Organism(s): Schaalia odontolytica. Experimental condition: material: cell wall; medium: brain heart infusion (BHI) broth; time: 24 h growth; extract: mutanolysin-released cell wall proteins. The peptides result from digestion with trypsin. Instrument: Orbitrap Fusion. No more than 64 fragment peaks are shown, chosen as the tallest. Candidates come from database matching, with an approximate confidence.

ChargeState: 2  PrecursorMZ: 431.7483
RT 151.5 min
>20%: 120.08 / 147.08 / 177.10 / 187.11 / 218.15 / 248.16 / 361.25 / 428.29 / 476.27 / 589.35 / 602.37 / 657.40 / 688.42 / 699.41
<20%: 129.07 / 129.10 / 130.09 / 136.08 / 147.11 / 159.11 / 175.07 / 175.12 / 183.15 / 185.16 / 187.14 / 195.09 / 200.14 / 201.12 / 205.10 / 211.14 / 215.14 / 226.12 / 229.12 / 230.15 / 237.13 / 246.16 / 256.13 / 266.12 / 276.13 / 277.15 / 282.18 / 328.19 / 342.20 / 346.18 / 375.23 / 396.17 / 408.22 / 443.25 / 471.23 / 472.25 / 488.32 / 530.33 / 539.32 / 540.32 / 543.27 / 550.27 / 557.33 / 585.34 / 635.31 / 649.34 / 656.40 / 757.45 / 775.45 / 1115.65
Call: SSVLDLTK
Certainty: firm, 99%
Modified residues: none; Chemical formula: C37H67N9O14; Bond coverage: 7 of 7; Termini: one end was not made by the enzyme
What each peak is: {"129.10": "y1-H2O", "130.09": "y1-NH3", "147.08": "a2", "147.11": "y1", "175.07": "b2", "230.15": "y2-H2O", "248.16": "y2", "256.13": "b3-H2O", "328.19": "internal-VLD", "342.20": "internal-LDL", "361.25": "y3", "443.25": "internal-LDLT", "476.27": "y4", "589.35": "y5", "688.42": "y6", "757.45": "y7-H2O", "775.45": "y7"}